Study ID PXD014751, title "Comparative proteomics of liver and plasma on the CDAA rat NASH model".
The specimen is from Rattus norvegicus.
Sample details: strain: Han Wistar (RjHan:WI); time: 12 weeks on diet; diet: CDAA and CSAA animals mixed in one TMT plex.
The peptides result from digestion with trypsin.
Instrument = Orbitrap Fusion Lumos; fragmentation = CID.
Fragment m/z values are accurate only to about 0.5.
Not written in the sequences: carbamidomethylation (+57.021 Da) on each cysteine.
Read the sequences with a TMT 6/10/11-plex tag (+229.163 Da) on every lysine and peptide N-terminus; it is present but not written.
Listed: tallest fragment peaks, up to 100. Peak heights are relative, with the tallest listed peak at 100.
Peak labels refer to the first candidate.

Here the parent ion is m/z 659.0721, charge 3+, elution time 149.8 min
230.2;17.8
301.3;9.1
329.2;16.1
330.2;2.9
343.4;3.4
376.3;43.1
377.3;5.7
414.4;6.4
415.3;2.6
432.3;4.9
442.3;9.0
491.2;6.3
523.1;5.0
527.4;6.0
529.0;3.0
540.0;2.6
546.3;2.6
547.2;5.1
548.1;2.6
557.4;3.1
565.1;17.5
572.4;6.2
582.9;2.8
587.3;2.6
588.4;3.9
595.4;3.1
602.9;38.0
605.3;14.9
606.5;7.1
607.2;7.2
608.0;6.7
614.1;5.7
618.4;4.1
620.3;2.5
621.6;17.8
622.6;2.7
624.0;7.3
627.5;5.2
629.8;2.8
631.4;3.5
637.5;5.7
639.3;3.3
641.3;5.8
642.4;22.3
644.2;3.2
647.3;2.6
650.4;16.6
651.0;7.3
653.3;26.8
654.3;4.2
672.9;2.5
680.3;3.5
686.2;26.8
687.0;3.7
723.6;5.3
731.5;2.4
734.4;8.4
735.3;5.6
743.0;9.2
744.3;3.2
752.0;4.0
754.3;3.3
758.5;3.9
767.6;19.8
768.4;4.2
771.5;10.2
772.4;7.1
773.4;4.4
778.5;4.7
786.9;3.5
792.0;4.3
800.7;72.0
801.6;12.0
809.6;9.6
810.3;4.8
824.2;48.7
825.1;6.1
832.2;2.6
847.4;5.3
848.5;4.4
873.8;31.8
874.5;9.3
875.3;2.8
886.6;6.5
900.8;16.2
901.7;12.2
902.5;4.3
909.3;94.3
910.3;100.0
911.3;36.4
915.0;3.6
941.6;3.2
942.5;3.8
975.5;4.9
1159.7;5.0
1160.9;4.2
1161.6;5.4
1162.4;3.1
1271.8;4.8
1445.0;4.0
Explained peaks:
y(1): 376.3
y(3): 605.3
y(4): 734.4
y(5): 847.4
y(6)^2+: 602.9
y(9)^2+: 767.6
y(10)^2+: 824.2
b(1): 329.2
b(2): 442.3
b(4): 642.4
b(5): 771.5
b(6)^2+: 565.1
b(7)^2+: 621.6
b(8)^2+: 686.2
b(9)^2+: 743.0
b(10)^2+: 800.7
y(3)-H2O: 587.3
a(1): 301.3
a(2): 414.4
parent-H2O^3+: 653.3
y(3) isotope: 606.5
Proposed sequence: VISLEKLENDK, probability 99%
Mods: only the fixed ones
Precursor error: -1.3 ppm
Intensity explained: 40%
Bonds covered: 9 of 10
Organism: Rattus norvegicus